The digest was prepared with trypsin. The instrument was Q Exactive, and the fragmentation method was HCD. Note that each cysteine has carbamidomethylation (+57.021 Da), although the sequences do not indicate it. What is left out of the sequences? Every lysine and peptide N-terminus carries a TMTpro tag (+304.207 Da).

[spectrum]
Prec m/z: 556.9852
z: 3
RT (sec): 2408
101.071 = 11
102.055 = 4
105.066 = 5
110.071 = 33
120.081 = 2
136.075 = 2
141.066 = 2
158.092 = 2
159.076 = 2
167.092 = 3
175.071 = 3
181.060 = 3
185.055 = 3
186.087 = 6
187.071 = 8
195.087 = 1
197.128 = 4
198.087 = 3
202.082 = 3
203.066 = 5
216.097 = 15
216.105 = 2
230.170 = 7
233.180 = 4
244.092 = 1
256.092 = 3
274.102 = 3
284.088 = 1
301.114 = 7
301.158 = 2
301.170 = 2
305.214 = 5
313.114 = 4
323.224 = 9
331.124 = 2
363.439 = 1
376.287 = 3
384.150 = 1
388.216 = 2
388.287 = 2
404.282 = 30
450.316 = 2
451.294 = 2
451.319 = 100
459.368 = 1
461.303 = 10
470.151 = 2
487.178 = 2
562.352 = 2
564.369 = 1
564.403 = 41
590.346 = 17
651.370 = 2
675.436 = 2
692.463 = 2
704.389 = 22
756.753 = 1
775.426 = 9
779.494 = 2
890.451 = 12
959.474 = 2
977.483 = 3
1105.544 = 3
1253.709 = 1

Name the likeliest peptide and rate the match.
VGENADSQIK
Assignment confidence: 99%
Other candidates: nothing close

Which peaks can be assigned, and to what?
451.319 -> y1 | 564.403 -> y2 | 692.463 -> y3 | 779.494 -> y4 | 404.282 -> b1 | 461.303 -> b2 | 590.346 -> b3 | 704.389 -> b4 | 775.426 -> b5 | 890.451 -> b6 | 977.483 -> b7 | 1105.544 -> b8 | 675.436 -> y3-NH3 | 959.474 -> b7-H2O | 376.287 -> a1 | 562.352 -> a3 | 158.092 -> internal NA-CO | 159.076 -> internal GE-CO | 175.071 -> internal DS-CO | 185.055 -> internal DS-H2O | 186.087 -> internal NA | 187.071 -> internal GE | 198.087 -> internal SQ-H2O | 203.066 -> internal DS | 216.097 -> internal SQ | 244.092 -> internal EN | 256.092 -> internal ADS-H2O | 274.102 -> internal ADS | 301.114 -> internal GEN | 313.114 -> internal DSQ-H2O | 331.124 -> internal DSQ | 101.071 -> imm Q | 102.055 -> imm E | 305.214 -> cleaved tag

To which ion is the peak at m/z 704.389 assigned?
Ion: b4. m/z: 704.389. Corresponds to the first 4 residues (VGEN), charge 1+.